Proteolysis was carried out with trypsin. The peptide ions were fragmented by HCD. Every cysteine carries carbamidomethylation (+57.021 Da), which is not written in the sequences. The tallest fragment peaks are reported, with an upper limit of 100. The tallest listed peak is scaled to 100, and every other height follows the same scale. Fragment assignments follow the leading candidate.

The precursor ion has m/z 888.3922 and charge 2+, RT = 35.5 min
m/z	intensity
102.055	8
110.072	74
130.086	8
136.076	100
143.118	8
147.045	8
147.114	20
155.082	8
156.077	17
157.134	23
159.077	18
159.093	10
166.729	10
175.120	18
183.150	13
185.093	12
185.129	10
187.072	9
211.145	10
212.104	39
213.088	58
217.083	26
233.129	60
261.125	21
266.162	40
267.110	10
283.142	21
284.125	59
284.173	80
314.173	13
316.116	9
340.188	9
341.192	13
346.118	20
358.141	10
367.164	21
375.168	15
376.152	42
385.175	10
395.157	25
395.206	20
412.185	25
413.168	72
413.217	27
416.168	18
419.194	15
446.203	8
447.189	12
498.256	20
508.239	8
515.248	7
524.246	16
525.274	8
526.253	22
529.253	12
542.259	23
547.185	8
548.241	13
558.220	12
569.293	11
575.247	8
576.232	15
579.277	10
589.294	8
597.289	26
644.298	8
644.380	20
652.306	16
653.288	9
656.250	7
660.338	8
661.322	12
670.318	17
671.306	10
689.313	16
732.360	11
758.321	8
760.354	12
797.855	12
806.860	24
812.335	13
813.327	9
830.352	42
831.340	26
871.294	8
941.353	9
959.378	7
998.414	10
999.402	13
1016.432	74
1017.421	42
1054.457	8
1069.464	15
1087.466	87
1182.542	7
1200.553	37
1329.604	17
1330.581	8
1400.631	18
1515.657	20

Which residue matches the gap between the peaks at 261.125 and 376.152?
Observed difference: 115.027. Matching residue: asparagine (N) with deamidation. Residue mass: 115.027.

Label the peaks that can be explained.
147.114: y1 +K
284.173: y2 +H
413.217: y3 +E
542.259: y4 +E
670.318: y5 +Q
830.352: y6 +C
1016.432: y7 +W
1087.466: y8 +A
1200.553: y9 +L
1329.604: y10 +E
1400.631: y11 +A
1515.657: y12 +N[+0.9840]
806.860: y13 2+ +P
261.125: b2 +YP
376.152: b3 +N[+0.9840]
447.189: b4 +A
576.232: b5 +E
689.313: b6 +L
760.354: b7 +A
130.086: y1-NH3
266.162: y2-H2O
395.206: y3-H2O
524.246: y4-H2O
652.306: y5-H2O
653.288: y5-NH3
812.335: y6-H2O
813.327: y6-NH3
998.414: y7-H2O
999.402: y7-NH3
1069.464: y8-H2O
1182.542: y9-H2O
797.855: y13-H2O 2+
358.141: b3-H2O
558.220: b5-H2O
671.306: b6-H2O
233.129: a2
419.194: a4
548.241: a5
661.322: a6
732.360: a7
157.134: internal-LA-CO
159.077: internal-N[+0.9840]A-CO
185.093: internal-PN[+0.9840]-CO
185.129: internal-LA
187.072: internal-N[+0.9840]A
213.088: internal-PN[+0.9840]
267.110: internal-EH
284.125: internal-PN[+0.9840]A
314.173: internal-AEL
316.116: internal-N[+0.9840]AE
413.168: internal-PN[+0.9840]AE
526.253: internal-PN[+0.9840]AEL
547.185: internal-CQEE
597.289: internal-PN[+0.9840]AELA
102.055: imm(E)
110.072: imm(H)
136.076: imm(Y)
159.093: imm(W)

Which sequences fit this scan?
* YPN[+0.9840]AELAWCQEEHK	99%

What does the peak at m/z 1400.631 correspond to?
m/z 1400.631 is assigned as y11, that is, the last 11 residues (AELAWCQEEHK), charge 1+.

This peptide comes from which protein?
2-oxoglutarate dehydrogenase complex component E1 (OGDH, Q02218), residues 948 to 961.